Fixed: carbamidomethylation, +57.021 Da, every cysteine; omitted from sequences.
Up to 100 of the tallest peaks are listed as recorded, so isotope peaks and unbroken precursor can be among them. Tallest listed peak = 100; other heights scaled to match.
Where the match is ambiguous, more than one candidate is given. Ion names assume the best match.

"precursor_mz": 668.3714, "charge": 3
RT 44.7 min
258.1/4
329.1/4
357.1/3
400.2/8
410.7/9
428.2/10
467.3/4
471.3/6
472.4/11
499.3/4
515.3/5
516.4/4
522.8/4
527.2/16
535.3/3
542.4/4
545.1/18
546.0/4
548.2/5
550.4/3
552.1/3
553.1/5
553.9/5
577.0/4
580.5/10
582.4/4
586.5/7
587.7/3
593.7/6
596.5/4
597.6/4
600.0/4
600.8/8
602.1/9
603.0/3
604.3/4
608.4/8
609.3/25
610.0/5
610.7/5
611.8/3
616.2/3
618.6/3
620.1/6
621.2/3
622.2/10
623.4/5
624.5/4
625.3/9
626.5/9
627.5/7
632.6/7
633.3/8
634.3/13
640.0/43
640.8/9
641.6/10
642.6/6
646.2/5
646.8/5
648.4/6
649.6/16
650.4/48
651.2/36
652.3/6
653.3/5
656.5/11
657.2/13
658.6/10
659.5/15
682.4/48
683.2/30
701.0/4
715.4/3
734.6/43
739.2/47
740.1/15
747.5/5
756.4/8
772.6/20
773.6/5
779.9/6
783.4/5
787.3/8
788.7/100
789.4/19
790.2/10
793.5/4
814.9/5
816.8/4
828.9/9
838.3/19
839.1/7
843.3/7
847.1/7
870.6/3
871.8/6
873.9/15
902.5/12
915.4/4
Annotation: 258.1 [b3], 329.1 [b4], 428.2 [b5], 527.2 [b6], 545.1 [y9++], 580.5 [b11++], 609.3 [y10++], 658.6 [y5], 682.4 [y11++], 739.2 [y12++], 787.3 [b8], 788.7 [y13++], 838.3 [y14++], 873.9 [y15++]
Possible peptides:
1. AGEAVVLFQM(+15.99)PVSELLKR | almost certain
Mods: oxidation on M10
Formula: C90H151N23O26S
Monoisotopic mass: 2002.0921 Da
Cleavages seen: 9 of 17
Protein match: Beta-mannosidase (Manba, Q8K2I4)
Organism: Mus musculus
Residues whose order the peaks leave open: A1-E3, M10-P11, V12-S13, E14-R18

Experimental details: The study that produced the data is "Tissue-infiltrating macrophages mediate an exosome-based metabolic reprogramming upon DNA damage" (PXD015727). Origin (species): Mus musculus. Conditions of this sample: run type: fraction series; material: bone marrow-derived macrophage conditioned medium; medium: serum-free medium; time: 24 hours culture; extract: SDS-PAGE gel slices, in-gel trypsin digest. The protein sample was treated with trypsin for digestion. Note that the instrument was LTQ Orbitrap. Low-resolution MS/MS; allow 0.5 m/z on fragment masses.